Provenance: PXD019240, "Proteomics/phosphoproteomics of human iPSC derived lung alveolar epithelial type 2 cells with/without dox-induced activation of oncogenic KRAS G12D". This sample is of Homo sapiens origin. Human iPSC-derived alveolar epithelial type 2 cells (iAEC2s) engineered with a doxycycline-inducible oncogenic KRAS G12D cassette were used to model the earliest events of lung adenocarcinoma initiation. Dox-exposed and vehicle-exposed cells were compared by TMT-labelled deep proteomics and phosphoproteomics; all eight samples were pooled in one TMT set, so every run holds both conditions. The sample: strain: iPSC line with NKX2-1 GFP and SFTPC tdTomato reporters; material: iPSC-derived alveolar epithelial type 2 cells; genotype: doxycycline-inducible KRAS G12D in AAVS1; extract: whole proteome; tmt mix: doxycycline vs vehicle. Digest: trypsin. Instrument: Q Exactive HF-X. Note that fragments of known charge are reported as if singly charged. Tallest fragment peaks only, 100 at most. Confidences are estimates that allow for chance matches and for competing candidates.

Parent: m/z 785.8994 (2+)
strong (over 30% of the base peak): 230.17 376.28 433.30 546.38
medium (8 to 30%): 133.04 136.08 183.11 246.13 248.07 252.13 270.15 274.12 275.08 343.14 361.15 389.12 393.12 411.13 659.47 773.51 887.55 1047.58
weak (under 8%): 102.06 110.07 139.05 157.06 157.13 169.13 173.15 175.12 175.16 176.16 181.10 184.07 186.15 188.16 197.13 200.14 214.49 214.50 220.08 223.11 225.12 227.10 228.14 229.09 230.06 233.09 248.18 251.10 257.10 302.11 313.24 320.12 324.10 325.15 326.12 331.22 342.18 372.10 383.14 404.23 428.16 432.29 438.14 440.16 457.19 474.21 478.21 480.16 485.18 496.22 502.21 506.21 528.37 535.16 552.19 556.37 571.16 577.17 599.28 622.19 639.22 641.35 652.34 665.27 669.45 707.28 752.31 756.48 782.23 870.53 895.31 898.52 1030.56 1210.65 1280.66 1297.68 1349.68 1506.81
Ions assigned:
  376.28 y1
  433.30 y2
  546.38 y3
  659.47 y4
  773.51 y5
  887.55 y6
  1047.58 y7
  1210.65 y8
  1297.68 y9
  274.12 b2
  361.15 b3
  528.37 y3-18
  756.48 y5-17
  870.53 y6-17
  1030.56 y7-17
  1280.66 y9-17
  343.14 b3-18
  506.21 b4-18
  895.31 b7-17
  246.13 a2
  200.14 int(NI-28)
  220.08 int(C(cam)S-28)
  223.11 int(SY-28)
  228.14 int(NI)
  229.09 int(NN)
  230.06 int(C(cam)S-18)
  233.09 int(SY-18)
  248.07 int(C(cam)S)
  251.10 int(SY)
  275.08 int(C(cam)N)
  324.10 int(YC(cam))
  342.18 int(NNI)
  389.12 int(C(cam)NN)
  393.12 int(C(cam)SY-18)
  411.13 int(C(cam)SY)
  438.14 int(YC(cam)N)
  502.21 int(C(cam)NNI)
  552.19 int(YC(cam)NN)
  571.16 int(C(cam)SYC(cam))
  133.04 C(cam) immonium
  136.08 Y immonium
  230.17 tag ion
Best match: IC(cam)SYC(cam)NNILGK(tmt) (high)
Molecular formula: C64[13C]4H112N17[15N]O20S2 | Intensity explained: 75% | Backbone bonds with an ion: 9 of 10 | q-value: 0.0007 | Protein match: LIM domain only protein 7 (LMO7, Q8WWI1) | Position in protein: 1613-1623 | Order taken from the database: I1-C2